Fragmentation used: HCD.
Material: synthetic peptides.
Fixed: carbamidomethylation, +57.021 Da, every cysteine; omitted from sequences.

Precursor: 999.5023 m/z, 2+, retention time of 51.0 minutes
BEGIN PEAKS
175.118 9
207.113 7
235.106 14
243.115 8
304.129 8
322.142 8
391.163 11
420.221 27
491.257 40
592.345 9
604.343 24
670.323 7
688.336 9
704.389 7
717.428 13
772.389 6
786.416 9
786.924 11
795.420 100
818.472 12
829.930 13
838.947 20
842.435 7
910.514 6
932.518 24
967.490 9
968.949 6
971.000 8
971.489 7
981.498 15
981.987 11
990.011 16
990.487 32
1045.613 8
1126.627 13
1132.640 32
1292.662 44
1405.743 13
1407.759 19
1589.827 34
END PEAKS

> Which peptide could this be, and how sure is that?
SFSSPSLCSLNTLLAGTSR
Assignment confidence: near certain, 99%

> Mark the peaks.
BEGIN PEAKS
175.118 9 y1
207.113 7 a2
235.106 14 b2
243.115 8 unknown
304.129 8 b3-H2O
322.142 8 b3
391.163 11 b4-H2O
420.221 27 y4
491.257 40 y5
592.345 9 unknown
604.343 24 y6
670.323 7 unknown
688.336 9 b7-H2O
704.389 7 unknown
717.428 13 y7
772.389 6 unknown
786.416 9 y15-H2O++
786.924 11 y15-H2O++ isotope
795.420 100 y15++
818.472 12 y8
829.930 13 y16-H2O++
838.947 20 y16++
842.435 7 unknown
910.514 6 unknown
932.518 24 y9
967.490 9 unknown
968.949 6 unknown
971.000 8 unknown
971.489 7 unknown
981.498 15 unknown
981.987 11 unknown
990.011 16 unknown
990.487 32 precursor-H2O++
1045.613 8 y10
1126.627 13 unknown
1132.640 32 y11
1292.662 44 y12
1405.743 13 y13
1407.759 19 unknown
1589.827 34 y15
END PEAKS

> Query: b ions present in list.
b2 and b3.

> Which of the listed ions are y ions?
y1, y4, y5, y6, y7, y8, y9, y10, y11, y12, y13, y15 and y16.

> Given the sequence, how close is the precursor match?
Expected m/z 999.5017; deviation +0.6 ppm.

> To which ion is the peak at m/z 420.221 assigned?
The identity of the m/z 420.221 peak is y4: the last 4 residues (GTSR), charge 1+.